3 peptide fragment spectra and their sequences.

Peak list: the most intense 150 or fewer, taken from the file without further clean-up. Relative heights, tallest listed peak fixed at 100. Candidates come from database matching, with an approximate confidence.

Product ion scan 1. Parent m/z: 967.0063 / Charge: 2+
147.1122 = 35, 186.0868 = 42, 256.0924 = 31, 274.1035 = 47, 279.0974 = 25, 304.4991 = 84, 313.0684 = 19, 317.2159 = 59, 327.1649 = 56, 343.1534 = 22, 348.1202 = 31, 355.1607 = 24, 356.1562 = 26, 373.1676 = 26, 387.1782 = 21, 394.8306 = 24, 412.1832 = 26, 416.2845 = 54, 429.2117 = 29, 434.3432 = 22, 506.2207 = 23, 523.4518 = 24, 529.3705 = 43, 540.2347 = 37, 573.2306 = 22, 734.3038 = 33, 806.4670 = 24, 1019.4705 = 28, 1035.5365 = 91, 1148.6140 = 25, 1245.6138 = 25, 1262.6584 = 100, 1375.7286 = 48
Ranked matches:
* ESGVGQININDNYLVGLK - 99%
Peak assignments: 1262.6584 = y11, 1035.5365 = y9, 317.2159 = y3, 416.2845 = y4, 1375.7286 = y12, 274.1035 = b3, 529.3705 = y5, 186.0868 = GQ internal, 540.2347 = b6-H2O, 147.1122 = y1, 256.0924 = b3-H2O, 412.1832 = b5-H2O, 373.1676 = b4, 1148.6140 = y10, 1245.6138 = y11-NH3, 355.1607 = b4-H2O, 806.4670 = y7, 506.2207 = DNYL internal

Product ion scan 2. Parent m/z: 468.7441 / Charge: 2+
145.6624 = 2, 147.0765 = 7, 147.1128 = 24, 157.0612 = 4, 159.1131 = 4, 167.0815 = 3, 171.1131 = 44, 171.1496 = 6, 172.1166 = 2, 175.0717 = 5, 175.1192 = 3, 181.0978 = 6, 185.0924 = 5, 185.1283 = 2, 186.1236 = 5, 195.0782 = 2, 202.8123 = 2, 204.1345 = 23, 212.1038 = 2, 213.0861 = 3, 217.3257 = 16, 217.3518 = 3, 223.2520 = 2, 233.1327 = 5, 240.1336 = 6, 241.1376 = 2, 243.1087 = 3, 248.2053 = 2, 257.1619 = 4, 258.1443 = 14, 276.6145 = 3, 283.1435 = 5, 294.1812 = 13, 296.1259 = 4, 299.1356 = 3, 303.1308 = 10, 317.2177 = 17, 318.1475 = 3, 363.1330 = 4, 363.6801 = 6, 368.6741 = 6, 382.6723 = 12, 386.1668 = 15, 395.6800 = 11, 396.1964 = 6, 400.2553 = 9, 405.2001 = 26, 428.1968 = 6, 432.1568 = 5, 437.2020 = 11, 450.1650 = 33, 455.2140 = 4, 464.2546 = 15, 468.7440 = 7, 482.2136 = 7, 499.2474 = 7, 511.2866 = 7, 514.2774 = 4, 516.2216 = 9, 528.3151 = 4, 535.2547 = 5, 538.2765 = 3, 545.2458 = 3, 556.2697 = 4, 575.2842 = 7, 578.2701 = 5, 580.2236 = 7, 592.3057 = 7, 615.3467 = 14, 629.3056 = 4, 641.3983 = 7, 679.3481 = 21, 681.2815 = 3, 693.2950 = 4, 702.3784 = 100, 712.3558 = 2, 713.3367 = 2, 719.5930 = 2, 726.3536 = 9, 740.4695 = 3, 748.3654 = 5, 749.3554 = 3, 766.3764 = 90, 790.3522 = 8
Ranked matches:
* AVSSQM(+15.99)IGK - 99%
Peak assignments: 702.3784 = y7-CH4SO, 766.3764 = y7, 171.1131 = b2, 450.1650 = SSQM(+15.99) internal, 147.1128 = y1, 204.1345 = y2, 679.3481 = y6, 317.2177 = y3, 464.2546 = y4, 258.1443 = b3, 615.3467 = y6-CH4SO, 303.1308 = SSQ internal, 400.2553 = y4-CH4SO, 575.2842 = y5-NH3, 468.7440 = p^2, 592.3057 = y5, 240.1336 = b3-H2O, 748.3654 = y7-H2O, 186.1236 = y2-H2O, 556.2697 = b6-CH4SO, 528.3151 = y5-CH4SO, 363.1330 = SQM(+15.99) internal, 749.3554 = y7-NH3, 318.1475 = M(+15.99)IG internal, 172.1166 = b2+i, 241.1376 = b3-H2O+i

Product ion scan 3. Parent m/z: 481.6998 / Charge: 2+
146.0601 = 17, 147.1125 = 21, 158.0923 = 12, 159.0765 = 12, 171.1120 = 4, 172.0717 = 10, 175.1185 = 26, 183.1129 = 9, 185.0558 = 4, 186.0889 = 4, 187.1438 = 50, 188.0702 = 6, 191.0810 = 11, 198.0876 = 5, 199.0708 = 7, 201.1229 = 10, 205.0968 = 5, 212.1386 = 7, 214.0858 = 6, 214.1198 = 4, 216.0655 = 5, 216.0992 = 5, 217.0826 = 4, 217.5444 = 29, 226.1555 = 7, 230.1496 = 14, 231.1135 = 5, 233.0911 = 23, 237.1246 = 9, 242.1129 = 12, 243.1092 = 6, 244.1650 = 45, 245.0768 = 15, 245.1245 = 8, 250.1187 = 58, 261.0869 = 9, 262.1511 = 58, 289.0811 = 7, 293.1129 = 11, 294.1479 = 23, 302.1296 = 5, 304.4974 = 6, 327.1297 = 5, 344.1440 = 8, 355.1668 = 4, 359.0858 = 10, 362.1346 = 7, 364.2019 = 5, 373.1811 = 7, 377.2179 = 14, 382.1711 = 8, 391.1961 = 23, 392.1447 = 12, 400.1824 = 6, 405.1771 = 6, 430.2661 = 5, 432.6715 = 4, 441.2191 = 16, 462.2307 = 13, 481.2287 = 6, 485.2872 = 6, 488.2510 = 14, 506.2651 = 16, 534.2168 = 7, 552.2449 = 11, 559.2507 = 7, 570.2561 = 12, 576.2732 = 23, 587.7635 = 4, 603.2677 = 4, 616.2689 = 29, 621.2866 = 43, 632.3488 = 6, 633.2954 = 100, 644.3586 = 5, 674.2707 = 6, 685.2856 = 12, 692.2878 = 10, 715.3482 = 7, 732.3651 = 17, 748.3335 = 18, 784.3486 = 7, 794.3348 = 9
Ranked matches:
* NYDEFM(+15.99)K - 90%
Peak assignments: 250.1187 = a2, 621.2866 = y5-CH4SO, 294.1479 = y2, 147.1125 = y1, 441.2191 = y3, 230.1496 = y2-CH4SO, 377.2179 = y3-CH4SO, 570.2561 = y4, 685.2856 = y5, 552.2449 = y4-H2O, 261.0869 = b2-NH3, 784.3486 = y6-CH4SO

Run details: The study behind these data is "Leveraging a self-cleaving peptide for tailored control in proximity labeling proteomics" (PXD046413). The biological source of the sample is Homo sapiens. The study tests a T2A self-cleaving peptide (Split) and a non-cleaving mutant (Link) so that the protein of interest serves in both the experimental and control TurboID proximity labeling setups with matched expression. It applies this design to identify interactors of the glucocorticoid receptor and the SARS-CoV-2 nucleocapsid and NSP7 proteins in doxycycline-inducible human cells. Digestion: trypsin. Run on Q Exactive HF. Charge deconvolution was applied to those fragments whose charge was readable.